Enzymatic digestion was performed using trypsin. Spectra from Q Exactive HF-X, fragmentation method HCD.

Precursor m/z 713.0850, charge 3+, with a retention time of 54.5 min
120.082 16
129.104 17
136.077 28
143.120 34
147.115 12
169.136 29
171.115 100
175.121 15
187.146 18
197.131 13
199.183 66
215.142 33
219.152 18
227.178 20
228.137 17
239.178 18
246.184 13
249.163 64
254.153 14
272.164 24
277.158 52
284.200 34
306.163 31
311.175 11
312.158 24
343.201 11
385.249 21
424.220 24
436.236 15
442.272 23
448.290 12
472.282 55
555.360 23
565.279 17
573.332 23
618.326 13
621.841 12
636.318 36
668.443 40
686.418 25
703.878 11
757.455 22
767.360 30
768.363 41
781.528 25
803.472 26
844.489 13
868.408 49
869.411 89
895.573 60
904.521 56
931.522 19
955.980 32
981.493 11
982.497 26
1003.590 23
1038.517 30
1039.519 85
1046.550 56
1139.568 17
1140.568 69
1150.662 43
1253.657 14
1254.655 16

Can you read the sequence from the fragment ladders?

For precursor m/z 713.0850 and charge 3+: neutral mass 2136.233 Da.

y ladder from the C-terminus, baseline water + proton = 19.018:
y1 147.115: +128.097 = K
y2 246.184: +99.069 = V
y4 472.282: +226.098 = a gap (could be E + P, in either order)
y5 573.332: +101.050 = T
y6 686.418: +113.086 = L/I
y7 757.455: +71.037 = A
y8 844.489: +87.034 = S
y9 931.522: +87.033 = S
y10 1046.550: +115.028 = D
From: last y ion; to: whole peptide (MH+); difference: 1090.69 = a gap that this step does not resolve

Beginning at a proton (1.007), read the b ions from the N-terminus:
b 343.201: +342.194 = a gap (could be R + W, in either order)
b 442.272: +99.071 = V
b 555.360: +113.088 = L/I
b 668.443: +113.083 = L/I
b 781.528: +113.085 = L/I
b 895.573: +114.045 = N

Joining the ladders at b 895.573 and y 1046.550: 196.12 = a gap (could be P + V, in either order)

Partial sequence: (342.194 Da)VLLLN(196.12 Da)DSSALT(226.098 Da)VK. L stands for leucine or isoleucine, which have the same mass.

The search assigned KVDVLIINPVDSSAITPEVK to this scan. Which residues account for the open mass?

342.194 Da is KVD, whose residues add up to 342.190.
196.12 Da is PV, whose residues add up to 196.121.
226.098 Da is PE, whose residues add up to 226.095.
Whole peptide: calculated 2136.204 Da, measured 2136.233.

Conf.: secure, 99%
Assignments: y1 147.115 | y2 246.184 | y4 472.282 | y5 573.332 | y6 686.418 | y7 757.455 | y8 844.489 | y9 931.522 | y10 1046.550 | y12^2 621.841 | b3 343.201 | b4 442.272 | b5 555.360 | b6 668.443 | b7 781.528 | b8 895.573 | b8^2 448.290 | y1-H2O 129.104 | SAI-H2O internal 254.153 | SAI internal 272.164 | NPV internal 311.175 | PVD internal 312.158
Likely co-fragmented peptide: VALTGLTMAENFR (2+, m/z 711.88): b2 171.115 | y1 175.121 | b3 284.200 | b4 385.249 | y3 436.236 | y4 565.279 | y5 636.318 | y6 767.360 | y7 868.408 | y8 981.493 | y9 1038.517 | y10 1139.568